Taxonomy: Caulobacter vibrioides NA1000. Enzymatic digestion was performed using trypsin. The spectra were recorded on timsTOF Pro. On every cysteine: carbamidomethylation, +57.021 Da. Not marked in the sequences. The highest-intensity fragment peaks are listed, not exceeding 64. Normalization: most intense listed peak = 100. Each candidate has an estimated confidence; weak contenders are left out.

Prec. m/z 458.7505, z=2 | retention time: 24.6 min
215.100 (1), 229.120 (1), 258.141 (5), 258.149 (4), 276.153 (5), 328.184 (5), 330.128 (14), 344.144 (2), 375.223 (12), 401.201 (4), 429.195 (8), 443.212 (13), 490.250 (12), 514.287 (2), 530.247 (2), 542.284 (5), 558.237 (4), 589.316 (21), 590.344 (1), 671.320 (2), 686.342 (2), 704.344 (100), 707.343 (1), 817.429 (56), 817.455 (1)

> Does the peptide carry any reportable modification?
No modifications to list.

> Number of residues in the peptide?
Length: 8 residues.

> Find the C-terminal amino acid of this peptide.
Lysine, K.

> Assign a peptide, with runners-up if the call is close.
* VLDVDVEK 0.99

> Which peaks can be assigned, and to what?
y2 276.153 | y3 375.223 | y4 490.250 | y5 589.316 | y6 704.344 | y7 817.429 | b3 328.184 | b5 542.284 | y2-H2O 258.141 | y6-H2O 686.342 | a5 514.287 | int. DV 215.100 | int. DVD 330.128 | int. DVE 344.144 | int. DVDV 429.195 | int. LDVD 443.212

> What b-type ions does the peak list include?
b3 and b5.

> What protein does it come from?
30S ribosomal protein S1 (CCNA_03702, A0A0H3CCW5), residues 429 to 436.

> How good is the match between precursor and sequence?
The computed m/z is 458.7529; the error is therefore -5.3 ppm.

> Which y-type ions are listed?
y2, y3, y4, y5, y6 and y7.